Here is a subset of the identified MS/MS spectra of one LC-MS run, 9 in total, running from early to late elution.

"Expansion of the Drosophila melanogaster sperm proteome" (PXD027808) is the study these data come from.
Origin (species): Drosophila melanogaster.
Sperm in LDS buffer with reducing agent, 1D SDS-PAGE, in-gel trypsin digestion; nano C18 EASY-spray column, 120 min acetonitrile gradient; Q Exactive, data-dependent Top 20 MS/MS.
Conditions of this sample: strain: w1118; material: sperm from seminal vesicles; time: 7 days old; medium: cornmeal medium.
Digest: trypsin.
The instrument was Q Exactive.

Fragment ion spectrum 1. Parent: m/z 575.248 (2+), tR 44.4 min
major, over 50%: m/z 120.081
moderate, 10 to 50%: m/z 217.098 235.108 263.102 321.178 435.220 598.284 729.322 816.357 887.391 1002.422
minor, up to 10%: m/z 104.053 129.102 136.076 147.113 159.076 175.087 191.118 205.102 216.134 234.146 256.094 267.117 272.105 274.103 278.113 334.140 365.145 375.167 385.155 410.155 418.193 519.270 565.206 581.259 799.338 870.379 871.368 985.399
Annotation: {"120.081": "imm F", "263.102": "b2+", "887.391": "y8+", "235.108": "a2+", "816.357": "y7+", "598.284": "y5+", "729.322": "y6+", "1002.422": "y9+", "435.220": "y4+", "321.178": "y3+", "334.140": "b3+", "985.399": "y9-NH3+", "234.146": "y2+", "147.113": "y1+", "418.193": "y4-NH3+", "104.053": "imm M", "136.076": "imm Y", "159.076": "internal-AS", "129.102": "y1-H2O+", "256.094": "internal-DAS-H2O", "581.259": "y5-NH3+", "799.338": "y7-NH3+", "278.113": "internal-YN", "365.145": "internal-YNS", "274.103": "internal-DAS", "216.134": "y2-H2O+"}
Possible peptides:
  FDASMYNSSK | almost certain, 99%
Elemental formula: C49H72N12O18S
Monoisotopic mass: 1148.4808 Da
Protein: Male fertility factor kl3 (kl-3, A8Y5B7)
Taxon: Drosophila melanogaster

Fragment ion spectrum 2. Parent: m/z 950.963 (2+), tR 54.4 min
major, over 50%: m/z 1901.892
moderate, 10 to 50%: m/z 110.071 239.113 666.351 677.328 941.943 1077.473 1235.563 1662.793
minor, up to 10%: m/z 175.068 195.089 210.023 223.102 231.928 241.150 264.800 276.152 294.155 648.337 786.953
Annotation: {"239.113": "b2+", "941.943": "precursor-H2O++", "110.071": "imm H", "677.328": "y6+", "1077.473": "y10+", "1662.793": "y16+", "1235.563": "y12+", "666.351": "b6+", "648.337": "b6-H2O+", "276.152": "y2+"}
Possible peptides:
  HTVQSLSAGDIDGC(+57.02)ALEK | highly likely, 90%
Elemental formula: C78H129N23O30S
Monoisotopic mass: 1899.8996 Da

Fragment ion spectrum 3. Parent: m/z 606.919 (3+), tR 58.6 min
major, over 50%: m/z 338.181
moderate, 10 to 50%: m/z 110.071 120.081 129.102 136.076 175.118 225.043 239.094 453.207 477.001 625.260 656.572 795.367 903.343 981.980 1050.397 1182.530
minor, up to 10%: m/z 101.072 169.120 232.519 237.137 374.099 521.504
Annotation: {"338.181": "y2+", "110.071": "imm H", "120.081": "imm F", "136.076": "imm Y", "625.260": "y5+", "903.343": "y7+", "175.118": "y1+", "453.207": "y3+", "374.099": "b3-NH3+", "101.072": "imm Q"}
Possible peptides:
  M(+15.99)DQLQHFYDGDDYR | highly likely, 90%
Elemental formula: C78H107N21O28S
Monoisotopic mass: 1817.7315 Da
Protein: AT05261p (CG31652, Q58CJ1)
Taxon: Drosophila melanogaster

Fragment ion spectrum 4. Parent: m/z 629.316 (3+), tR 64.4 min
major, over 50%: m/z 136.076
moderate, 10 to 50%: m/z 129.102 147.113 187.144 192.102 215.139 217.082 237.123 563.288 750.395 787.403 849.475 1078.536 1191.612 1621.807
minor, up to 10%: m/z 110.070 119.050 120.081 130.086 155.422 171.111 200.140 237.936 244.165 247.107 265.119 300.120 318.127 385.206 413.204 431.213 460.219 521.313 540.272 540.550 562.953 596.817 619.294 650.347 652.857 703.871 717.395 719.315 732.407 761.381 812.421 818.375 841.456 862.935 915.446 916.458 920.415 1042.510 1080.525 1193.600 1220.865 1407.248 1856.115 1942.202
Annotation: {"136.076": "imm Y", "1078.536": "y8+", "237.123": "a2+", "187.144": "internal-TI-CO", "787.403": "y6+", "1621.807": "y13+", "147.113": "y1+", "1191.612": "y9+", "129.102": "y1-H2O+", "217.082": "internal-TD", "215.139": "internal-TI", "110.070": "imm H", "300.120": "internal-TTD-H2O", "318.127": "internal-TTD", "431.213": "internal-TDTI", "265.119": "b2+", "120.081": "imm F", "247.107": "b2-H2O+", "650.347": "y5+", "385.206": "y6-H2O++", "652.857": "y10++", "521.313": "y4+", "130.086": "y1-NH3+"}
Possible peptides:
  YTTDTIIYQHEFNLK | almost certain, 99%
Elemental formula: C87H128N20O27
Monoisotopic mass: 1884.9258 Da
Protein: GH18077p (Dmel\CG6614, Q9VKG0)
Taxon: Drosophila melanogaster

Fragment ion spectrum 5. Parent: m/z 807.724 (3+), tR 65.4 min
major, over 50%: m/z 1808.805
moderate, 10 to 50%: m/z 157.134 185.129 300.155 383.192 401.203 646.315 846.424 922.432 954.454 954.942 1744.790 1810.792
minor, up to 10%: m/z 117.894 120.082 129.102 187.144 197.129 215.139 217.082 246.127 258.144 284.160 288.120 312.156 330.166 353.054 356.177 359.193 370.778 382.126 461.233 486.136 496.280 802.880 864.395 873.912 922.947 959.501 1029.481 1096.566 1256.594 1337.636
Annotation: {"1808.805": "y16+", "846.424": "y8+", "954.454": "y17++", "185.129": "b2+", "401.203": "b4+", "157.134": "a2+", "383.192": "b4-H2O+", "300.155": "b3+", "646.315": "y6+", "461.233": "y4+", "496.280": "b5-H2O+", "217.082": "internal-DT", "959.501": "y9+", "1096.566": "y10+", "312.156": "internal-DTI-H2O", "802.880": "y14++", "1256.594": "y11+", "197.129": "internal-TI-H2O", "330.166": "internal-DTI", "288.120": "internal-ADT", "258.144": "y2-H2O+", "129.102": "y1-H2O+", "215.139": "internal-TI", "187.144": "internal-TI-CO", "120.082": "imm F"}
Possible peptides:
  LADTIVGM(+15.99)SNFC(+57.02)HISLGQGQEK | almost certain, 99%
Elemental formula: C102H165N29O35S2
Monoisotopic mass: 2420.1464 Da

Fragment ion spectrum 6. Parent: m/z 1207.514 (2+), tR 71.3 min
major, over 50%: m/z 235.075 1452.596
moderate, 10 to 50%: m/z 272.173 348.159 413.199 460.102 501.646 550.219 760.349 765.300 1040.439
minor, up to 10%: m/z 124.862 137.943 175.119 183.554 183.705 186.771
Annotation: {"1452.596": "y11+", "235.075": "b2+", "272.173": "y2+", "760.349": "b7+", "1040.439": "y8+", "348.159": "b3+", "550.219": "b5+", "175.119": "y1+"}
Possible peptides:
  SM(+15.99)ISDPISDPEWYESC(+57.02)TQPR | highly likely, 90%
Elemental formula: C102H152N26O38S2
Monoisotopic mass: 2413.0202 Da
Protein: Dynein axonemal heavy chain 7 (Dhc36C, A0A6H2EJG3)
Taxon: Drosophila melanogaster

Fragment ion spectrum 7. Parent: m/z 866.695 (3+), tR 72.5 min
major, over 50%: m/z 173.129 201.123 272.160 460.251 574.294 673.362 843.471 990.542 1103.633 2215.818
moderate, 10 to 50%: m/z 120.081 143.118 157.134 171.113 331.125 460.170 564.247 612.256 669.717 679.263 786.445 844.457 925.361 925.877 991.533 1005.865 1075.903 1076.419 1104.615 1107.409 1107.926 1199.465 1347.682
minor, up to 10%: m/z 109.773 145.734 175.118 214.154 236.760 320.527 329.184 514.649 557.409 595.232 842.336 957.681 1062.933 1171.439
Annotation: {"201.123": "b2+", "173.129": "a2+", "272.160": "b3+", "1107.409": "y18++", "120.081": "imm F", "564.247": "y4+", "679.263": "y5+", "925.361": "y15++", "1199.465": "y20++", "842.336": "y6+"}
Possible peptides:
  SLAIGFC(+57.02)PSHDGGYFM(+15.99)YDC(+57.02)QEK | highly likely, 90%
Elemental formula: C113H160N28O37S3
Monoisotopic mass: 2597.0661 Da
Protein: MIP05510p (CG12973, Q9VP43)
Taxon: Drosophila melanogaster
Likely interfering peptide: AVTNDELFGIVNPSTR (2+), giving b2+ 171.113, y1+ 175.118, y4+ 460.251, y5+ 574.294, y6+ 673.362, y7+ 786.445, y8+ 843.471, y12+ 1347.682

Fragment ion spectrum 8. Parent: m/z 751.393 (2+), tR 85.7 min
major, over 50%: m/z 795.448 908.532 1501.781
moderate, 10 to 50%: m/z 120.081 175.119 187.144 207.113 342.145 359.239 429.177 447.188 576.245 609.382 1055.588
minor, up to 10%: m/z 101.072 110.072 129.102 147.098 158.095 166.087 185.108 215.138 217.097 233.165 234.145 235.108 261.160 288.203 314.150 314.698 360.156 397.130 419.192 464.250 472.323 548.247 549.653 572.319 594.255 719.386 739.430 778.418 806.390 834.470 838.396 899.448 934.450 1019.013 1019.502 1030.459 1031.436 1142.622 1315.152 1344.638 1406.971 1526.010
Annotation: {"795.448": "y7+", "1501.781": "precursor+", "908.532": "y8+", "120.081": "imm F", "429.177": "b4-H2O+", "1055.588": "y9+", "609.382": "y5+", "447.188": "b4+", "576.245": "b5-H2O+", "359.239": "y3+", "175.119": "y1+", "342.145": "b3-H2O+", "207.113": "internal-FS-CO", "472.323": "y4+", "217.097": "internal-FS-H2O", "419.192": "a4+", "360.156": "b3+", "594.255": "b5+", "1142.622": "y10+", "288.203": "y2+", "158.095": "y1-NH3+", "1030.459": "b9+", "235.108": "internal-FS", "233.165": "internal-FL-CO", "778.418": "y7-NH3+", "110.072": "imm H", "101.072": "imm Q", "261.160": "internal-FL"}
Possible peptides:
  (-17.03)-QTFSFLGEHIALR | almost certain, 99%
Elemental formula: C70H104N18O19
Monoisotopic mass: 1500.7725 Da
Protein: Male fertility factor kl5 (kl-5, Q5LJN5)
Taxon: Drosophila melanogaster

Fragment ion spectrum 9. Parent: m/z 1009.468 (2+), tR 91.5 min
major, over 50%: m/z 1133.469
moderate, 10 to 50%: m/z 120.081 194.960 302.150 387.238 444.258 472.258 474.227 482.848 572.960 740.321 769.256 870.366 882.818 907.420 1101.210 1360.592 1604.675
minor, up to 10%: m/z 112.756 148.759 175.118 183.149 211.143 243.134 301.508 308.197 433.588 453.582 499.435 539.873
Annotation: {"1133.469": "y9+", "1360.592": "y11+", "302.150": "b3+", "907.420": "y15++", "740.321": "y6+", "472.258": "b5+", "444.258": "a5+", "120.081": "imm F", "183.149": "internal-PL-CO", "175.118": "y1+", "211.143": "internal-PL"}
Possible peptides:
  FGPLGWNITYEFSESDR | highly likely, 90%
Elemental formula: C93H128N22O29
Monoisotopic mass: 2016.9218 Da
Protein: Dynein heavy chain at 16F (Dhc16F, Q9VWZ3)
Taxon: Drosophila melanogaster